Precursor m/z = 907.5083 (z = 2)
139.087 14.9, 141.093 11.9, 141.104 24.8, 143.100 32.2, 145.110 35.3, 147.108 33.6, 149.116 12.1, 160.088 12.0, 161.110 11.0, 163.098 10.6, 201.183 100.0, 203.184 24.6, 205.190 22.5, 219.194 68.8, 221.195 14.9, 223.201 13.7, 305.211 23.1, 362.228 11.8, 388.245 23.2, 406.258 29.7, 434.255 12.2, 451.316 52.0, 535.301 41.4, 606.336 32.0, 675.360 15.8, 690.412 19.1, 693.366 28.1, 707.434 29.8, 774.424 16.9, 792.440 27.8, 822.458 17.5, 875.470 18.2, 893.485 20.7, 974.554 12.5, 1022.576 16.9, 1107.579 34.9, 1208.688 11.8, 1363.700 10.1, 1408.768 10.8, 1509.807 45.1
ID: [iTRAQ8plex]-TEASVTVDQQK[iTRAQ8plex] (99%)
Elemental formula: C63[13C]14H132N20[15N]2O27; Calculated mass: 1813.0043 Da; Precursor error: -1.2 ppm; Share of listed intensity explained: 47%; Cleavages seen: 9 of 10; Protein match: Protein kinase C and casein kinase substrate in neurons 1a (A0A3Q1F9L7); Residues: 178-188
Matched peaks:
451.316: y1+
707.434: y3+
822.458: y4+
1022.576: y6+
1208.688: y8+
1408.768: y10+
406.258: b1+
535.301: b2+
606.336: b3+
693.366: b4+
792.440: b5+
893.485: b6+
1107.579: b8+
1363.700: b10+
690.412: y3-NH3+
675.360: b4-H2O+
774.424: b5-H2O+
875.470: b6-H2O+
974.554: b7-H2O+
305.211: cleaved tag

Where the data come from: The analysed material came from Acanthochromis polyacanthus. Experimental condition: material: whole brain; time: juvenile, 5 weeks old; extract: protein, tryptic peptides, SCX fractionated; mixed channels: control and elevated CO2 (short-term, long-term, inter-generational) for sensitive and tolerant parental phenotypes. Enzymatic digestion was performed using trypsin. The instrument used was Q Exactive HF.